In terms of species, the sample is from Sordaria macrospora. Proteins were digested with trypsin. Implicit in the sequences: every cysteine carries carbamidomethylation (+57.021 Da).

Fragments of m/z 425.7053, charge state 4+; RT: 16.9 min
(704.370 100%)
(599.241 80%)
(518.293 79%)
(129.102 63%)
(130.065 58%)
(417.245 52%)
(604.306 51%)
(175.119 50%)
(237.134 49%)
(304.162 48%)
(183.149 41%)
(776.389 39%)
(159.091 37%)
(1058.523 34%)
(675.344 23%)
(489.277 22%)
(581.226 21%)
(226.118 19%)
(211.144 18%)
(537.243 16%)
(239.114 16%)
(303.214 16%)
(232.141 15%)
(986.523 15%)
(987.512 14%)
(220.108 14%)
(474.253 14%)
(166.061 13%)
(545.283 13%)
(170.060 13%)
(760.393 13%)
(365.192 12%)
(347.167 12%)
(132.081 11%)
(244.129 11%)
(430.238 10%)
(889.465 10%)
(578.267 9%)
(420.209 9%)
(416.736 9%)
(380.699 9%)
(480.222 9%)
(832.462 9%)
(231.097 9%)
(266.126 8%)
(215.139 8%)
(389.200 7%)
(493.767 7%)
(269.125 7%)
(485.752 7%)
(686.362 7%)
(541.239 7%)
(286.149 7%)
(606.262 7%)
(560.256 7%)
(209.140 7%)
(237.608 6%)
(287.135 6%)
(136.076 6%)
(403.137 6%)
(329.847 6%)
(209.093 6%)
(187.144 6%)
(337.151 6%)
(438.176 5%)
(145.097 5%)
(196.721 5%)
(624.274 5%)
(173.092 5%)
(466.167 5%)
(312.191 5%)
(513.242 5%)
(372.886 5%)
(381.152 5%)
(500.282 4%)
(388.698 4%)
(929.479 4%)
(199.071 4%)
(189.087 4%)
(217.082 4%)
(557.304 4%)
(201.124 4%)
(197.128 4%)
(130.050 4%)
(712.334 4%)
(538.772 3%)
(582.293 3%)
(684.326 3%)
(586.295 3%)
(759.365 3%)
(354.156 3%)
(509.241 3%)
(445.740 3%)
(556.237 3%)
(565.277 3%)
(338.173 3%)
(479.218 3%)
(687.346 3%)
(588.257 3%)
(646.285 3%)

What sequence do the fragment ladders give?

A neutral mass of 1698.792 Da follows from the precursor at m/z 425.7053 with charge 4+.

y-ion ladder, read starting at the C-terminus, from H2O plus a proton (19.018):
y1 175.119: +156.101 = R
y2 304.162: +129.043 = E
y3 417.245: +113.083 = L/I
y4 518.293: +101.048 = T
y5 704.370: +186.077 = W
y6 832.462: +128.092 = K
Interval from the last y ion to the full peptide (MH+): 867.34 = a gap, left open

b series, N-terminal residue first, counted from a proton (1.007):
b2 237.134: +236.127 = perhaps H + V (order unknown)
b3 365.192: +128.058 = Q
b4 480.222: +115.030 = D
b5 537.243: +57.021 = G
b6 624.274: +87.031 = S

b 624.274 plus y 832.462 differs from the neutral mass plus two protons by 244.07 = perhaps D + E, or M(+15.99) + P (order unknown)

That gives <236.127>QDGS<244.07>KWTLER; these steps do not settle the rest. L is written for L/I.

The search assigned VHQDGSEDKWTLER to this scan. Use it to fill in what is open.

VH accounts for the 236.127 gap (calc. 236.127).
ED accounts for the 244.07 gap (calc. 244.070).
Its calculated mass is 1698.796 Da, and the precursor gives 1698.792.

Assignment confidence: secure
Assigned peaks:
159.091	imm. W
175.119	y1
187.144	int(TL-28)
189.087	int(SE-28)
197.128	int(TL-18)
199.071	int(SE-18)
209.140	a2
215.139	int(TL)
217.082	int(SE)
237.134	b2
244.129	int(DK)
266.126	int(HQ)
269.125	b5^2
286.149	y2-18
287.135	y2-17
304.162	y2
365.192	b3
381.152	int(HQD)
416.736	y6^2
417.245	y3
438.176	int(HQDG)
474.253	y7^2
480.222	b4
500.282	y4-18
509.241	b13^3
518.293	y4
537.243	b5
538.772	y8^2
582.293	y9^2
606.262	b6-18
624.274	b6
686.362	y5-18
687.346	y5-17
704.370	y5
832.462	y6
929.479	y7-18
1058.523	y8-18